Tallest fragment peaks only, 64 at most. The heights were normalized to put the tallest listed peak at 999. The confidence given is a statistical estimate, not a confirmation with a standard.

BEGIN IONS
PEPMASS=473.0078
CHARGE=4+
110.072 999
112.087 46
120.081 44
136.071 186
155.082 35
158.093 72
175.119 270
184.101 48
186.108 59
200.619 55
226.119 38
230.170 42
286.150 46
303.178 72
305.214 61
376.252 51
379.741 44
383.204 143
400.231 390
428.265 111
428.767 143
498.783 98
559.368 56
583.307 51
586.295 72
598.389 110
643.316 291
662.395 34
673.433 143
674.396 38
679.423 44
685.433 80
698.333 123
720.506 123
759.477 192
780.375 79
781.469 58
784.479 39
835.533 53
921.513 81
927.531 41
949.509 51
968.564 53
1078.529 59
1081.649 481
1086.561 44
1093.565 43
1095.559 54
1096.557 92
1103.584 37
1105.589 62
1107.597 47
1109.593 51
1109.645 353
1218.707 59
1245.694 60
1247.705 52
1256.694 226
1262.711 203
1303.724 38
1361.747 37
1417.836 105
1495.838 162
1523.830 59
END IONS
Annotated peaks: 175.119 y1 +R, 303.178 y3 +GA, 400.231 y4 +P, 200.619 y4^2, 586.295 y6 +GE, 643.316 y7 +G, 780.375 y8 +H, 376.252 b1 +(tmtpro)-A, 679.423 b3 +FR, 498.783 b6^2 +PYG, 1109.645 b7 +L, 1303.724 b9 +HG, 158.093 y1-NH3, 286.150 y3-NH3, 383.204 y4-NH3, 662.395 b3-NH3, 1081.649 a7, 155.082 internal-PG, 226.119 internal-PGA, 110.072 imm(H), 112.087 imm(R-NH3), 120.081 imm(F), 305.214 tag ion
Interpretation: (tmtpro)-AFRPYGLHGGEPGAR, firm
Modified residues: a TMTpro tag on the N-terminus
Elemental formula: C79[13C]7H130N24[15N]2O22
Error: -0.4 ppm
Bond coverage: 9 of 14
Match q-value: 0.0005
Source protein: 5-oxoprolinase (OPLAH, O14841)
Species: Homo sapiens
Measured neutral mass: 1888.002 Da

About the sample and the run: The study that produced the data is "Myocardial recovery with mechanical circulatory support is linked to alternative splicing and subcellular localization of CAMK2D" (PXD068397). Taxon: Homo sapiens. The protease here was trypsin. Note that the instrument was Q Exactive HF-X. Where isotope peaks gave a fragment's charge, it was converted to its singly charged m/z.